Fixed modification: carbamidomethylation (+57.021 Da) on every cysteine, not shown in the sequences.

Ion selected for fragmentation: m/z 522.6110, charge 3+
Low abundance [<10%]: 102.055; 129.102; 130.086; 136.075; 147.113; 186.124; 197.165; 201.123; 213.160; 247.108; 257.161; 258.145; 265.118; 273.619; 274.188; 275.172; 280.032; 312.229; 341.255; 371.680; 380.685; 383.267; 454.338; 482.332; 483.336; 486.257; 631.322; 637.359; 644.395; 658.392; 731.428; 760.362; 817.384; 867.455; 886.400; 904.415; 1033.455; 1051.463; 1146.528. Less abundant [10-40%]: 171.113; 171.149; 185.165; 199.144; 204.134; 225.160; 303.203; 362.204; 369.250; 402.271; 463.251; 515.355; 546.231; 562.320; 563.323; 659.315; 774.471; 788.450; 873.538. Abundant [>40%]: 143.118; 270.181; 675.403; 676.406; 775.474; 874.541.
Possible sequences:
* EYDRLTGSELVVGK - 0.99
Mods: none; Formula: C68H112N18O24; Monoisotopic mass: 1564.8097 Da; Mass error: +0.9 ppm; Matched intensity: 20%; Bonds covered: 9 of 13; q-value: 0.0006; Source protein: Inactive ATP-dependent zinc metalloprotease FTSHI 5 (KIW84_063900, A0A9D4WB26); Position in protein: 209-222; Species: Pisum sativum; Order not fixed by the main ion series: E1-Y2, D3-T6
Peak annotations:
147.11 → y1
204.13 → y2
303.20 → y3
402.27 → y4
515.36 → y5
644.40 → y6
731.43 → y7
788.45 → y8
637.36 → y12++
1051.46 → b9
129.10 → y1-H2O
130.09 → y1-NH3
186.12 → y2-H2O
546.23 → b4-H2O
273.62 → b4-H2O++
659.32 → b5-H2O
760.36 → b6-H2O
380.69 → b6-H2O++
817.38 → b7-H2O
904.42 → b8-H2O
1033.46 → b9-H2O
102.06 → a1
265.12 → a2
136.08 → immonium Y
Likely co-fragmented peptide: GIVVLVTSQK (2+), giving b2 171.11, b3 270.18, y2 275.17, y3 362.20, b4 369.25, y4 463.25, b5 482.33, y5 562.32, y6 675.40, y7 774.47, y8 873.54

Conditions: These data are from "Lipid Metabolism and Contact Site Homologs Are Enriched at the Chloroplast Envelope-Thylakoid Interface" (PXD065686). Organism: Lathyrus oleraceus. Sample conditions: material: chloroplast membrane fraction; extract: sucrose gradient membrane fraction, in-gel tryptic digest. Proteins were subjected to digestion with trypsin. The measurements were made on Orbitrap Eclipse.